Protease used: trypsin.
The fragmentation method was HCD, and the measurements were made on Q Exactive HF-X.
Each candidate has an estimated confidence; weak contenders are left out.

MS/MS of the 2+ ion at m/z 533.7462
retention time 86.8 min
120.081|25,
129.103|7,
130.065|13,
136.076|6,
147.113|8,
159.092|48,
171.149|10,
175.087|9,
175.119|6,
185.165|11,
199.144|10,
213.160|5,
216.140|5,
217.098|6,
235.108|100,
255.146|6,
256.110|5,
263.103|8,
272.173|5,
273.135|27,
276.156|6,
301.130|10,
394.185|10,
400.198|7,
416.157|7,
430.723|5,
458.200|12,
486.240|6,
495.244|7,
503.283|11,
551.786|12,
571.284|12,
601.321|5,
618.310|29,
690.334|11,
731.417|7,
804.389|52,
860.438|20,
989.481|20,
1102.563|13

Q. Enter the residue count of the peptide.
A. Its length is 8 residues.

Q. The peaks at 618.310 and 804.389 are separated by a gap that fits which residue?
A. A residue mass of 186.079, that of tryptophan (W), matches the observed gap of 186.079.

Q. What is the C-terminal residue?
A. Lysine, i.e. K.

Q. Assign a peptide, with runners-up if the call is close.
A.
  DFWDNLEK [99%]

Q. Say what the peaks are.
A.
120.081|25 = immonium F,
129.103|7 = y1-H2O,
130.065|13 = ?,
136.076|6 = ?,
147.113|8 = y1,
159.092|48 = immonium W,
171.149|10 = ?,
175.087|9 = ?,
175.119|6 = ?,
185.165|11 = ?,
199.144|10 = ?,
213.160|5 = ?,
216.140|5 = ?,
217.098|6 = ?,
235.108|100 = a2,
255.146|6 = ?,
256.110|5 = ?,
263.103|8 = b2,
272.173|5 = ?,
273.135|27 = ?,
276.156|6 = y2,
301.130|10 = ?,
394.185|10 = y6-NH3^2+,
400.198|7 = ?,
416.157|7 = internal WDN,
430.723|5 = ?,
458.200|12 = ?,
486.240|6 = ?,
495.244|7 = ?,
503.283|11 = y4,
551.786|12 = ?,
571.284|12 = ?,
601.321|5 = ?,
618.310|29 = y5,
690.334|11 = ?,
731.417|7 = ?,
804.389|52 = y6,
860.438|20 = ?,
989.481|20 = ?,
1102.563|13 = ?